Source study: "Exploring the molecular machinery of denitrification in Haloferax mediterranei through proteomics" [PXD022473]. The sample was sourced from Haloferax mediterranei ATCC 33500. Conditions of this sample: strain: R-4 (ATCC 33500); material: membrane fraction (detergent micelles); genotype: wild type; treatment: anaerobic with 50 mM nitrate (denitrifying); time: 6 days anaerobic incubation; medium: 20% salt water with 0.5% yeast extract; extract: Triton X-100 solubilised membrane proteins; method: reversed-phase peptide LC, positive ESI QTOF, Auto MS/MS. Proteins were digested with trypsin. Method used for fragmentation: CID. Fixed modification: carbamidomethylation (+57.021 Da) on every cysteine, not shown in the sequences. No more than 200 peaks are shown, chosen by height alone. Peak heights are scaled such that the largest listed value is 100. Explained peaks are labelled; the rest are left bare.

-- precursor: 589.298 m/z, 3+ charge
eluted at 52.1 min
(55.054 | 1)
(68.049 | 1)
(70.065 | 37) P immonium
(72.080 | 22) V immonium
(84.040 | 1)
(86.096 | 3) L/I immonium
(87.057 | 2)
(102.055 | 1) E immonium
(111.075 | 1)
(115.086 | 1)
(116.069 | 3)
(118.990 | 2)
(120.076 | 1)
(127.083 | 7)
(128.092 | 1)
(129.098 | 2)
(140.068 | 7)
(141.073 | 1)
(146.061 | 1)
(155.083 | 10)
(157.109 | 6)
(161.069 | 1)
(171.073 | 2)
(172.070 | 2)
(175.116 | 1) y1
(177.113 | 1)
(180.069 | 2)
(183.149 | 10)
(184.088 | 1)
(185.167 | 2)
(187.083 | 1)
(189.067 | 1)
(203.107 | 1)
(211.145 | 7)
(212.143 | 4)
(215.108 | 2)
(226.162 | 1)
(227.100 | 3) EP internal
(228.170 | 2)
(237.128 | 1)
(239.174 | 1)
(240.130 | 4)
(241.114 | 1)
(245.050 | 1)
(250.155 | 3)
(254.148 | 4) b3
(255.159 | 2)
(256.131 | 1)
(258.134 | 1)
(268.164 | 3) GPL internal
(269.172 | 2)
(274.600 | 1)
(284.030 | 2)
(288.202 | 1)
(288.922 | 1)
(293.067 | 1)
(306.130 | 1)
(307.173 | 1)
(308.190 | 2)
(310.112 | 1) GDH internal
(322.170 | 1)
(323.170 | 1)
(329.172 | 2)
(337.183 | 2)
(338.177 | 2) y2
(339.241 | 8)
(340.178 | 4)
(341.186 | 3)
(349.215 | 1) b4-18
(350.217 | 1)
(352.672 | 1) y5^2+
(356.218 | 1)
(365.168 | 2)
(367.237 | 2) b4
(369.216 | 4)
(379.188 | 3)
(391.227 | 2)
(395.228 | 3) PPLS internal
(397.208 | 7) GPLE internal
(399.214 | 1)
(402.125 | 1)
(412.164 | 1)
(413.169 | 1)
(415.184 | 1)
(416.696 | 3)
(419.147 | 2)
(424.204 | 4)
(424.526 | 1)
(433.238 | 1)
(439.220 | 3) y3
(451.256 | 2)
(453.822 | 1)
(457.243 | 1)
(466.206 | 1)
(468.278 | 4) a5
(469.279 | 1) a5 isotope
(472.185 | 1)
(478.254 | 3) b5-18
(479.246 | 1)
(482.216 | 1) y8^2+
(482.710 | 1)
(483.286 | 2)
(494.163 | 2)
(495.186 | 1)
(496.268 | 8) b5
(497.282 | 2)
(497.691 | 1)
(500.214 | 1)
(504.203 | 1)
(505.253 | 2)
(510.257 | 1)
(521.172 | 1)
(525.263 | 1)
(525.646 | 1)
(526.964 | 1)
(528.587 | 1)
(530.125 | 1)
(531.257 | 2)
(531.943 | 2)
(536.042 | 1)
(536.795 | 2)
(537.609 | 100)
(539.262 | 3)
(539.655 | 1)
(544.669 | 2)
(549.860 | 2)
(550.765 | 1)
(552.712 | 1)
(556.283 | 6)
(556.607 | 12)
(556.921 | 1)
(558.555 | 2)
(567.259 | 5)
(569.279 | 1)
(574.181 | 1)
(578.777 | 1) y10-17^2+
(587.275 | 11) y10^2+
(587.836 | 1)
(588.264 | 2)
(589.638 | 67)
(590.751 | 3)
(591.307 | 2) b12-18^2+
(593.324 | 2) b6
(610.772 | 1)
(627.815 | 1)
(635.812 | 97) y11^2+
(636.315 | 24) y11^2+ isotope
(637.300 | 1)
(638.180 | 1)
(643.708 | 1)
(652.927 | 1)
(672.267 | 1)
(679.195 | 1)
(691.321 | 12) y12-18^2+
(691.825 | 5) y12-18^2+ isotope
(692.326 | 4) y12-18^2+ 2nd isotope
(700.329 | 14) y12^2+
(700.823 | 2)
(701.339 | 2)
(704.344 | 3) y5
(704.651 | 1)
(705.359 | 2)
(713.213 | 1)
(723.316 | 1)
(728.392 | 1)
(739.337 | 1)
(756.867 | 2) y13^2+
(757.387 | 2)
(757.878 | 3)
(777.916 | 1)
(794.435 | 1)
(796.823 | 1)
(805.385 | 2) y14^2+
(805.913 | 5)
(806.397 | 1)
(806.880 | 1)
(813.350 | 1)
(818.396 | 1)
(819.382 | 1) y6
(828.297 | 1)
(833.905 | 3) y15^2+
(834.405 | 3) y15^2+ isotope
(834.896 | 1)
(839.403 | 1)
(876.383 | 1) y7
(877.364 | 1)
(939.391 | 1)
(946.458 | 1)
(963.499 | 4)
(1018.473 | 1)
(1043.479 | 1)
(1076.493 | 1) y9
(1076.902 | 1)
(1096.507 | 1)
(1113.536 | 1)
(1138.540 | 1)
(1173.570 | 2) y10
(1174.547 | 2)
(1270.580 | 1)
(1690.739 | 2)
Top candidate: VGPLEPPLSGDHQTYR, 0.99
Mods: none | Matched intensity: 40% | Bonds covered: 14 of 15 | Protein: Alpha/beta hydrolase (mhpC, I3R2R5) | Protein's organism: Haloferax mediterranei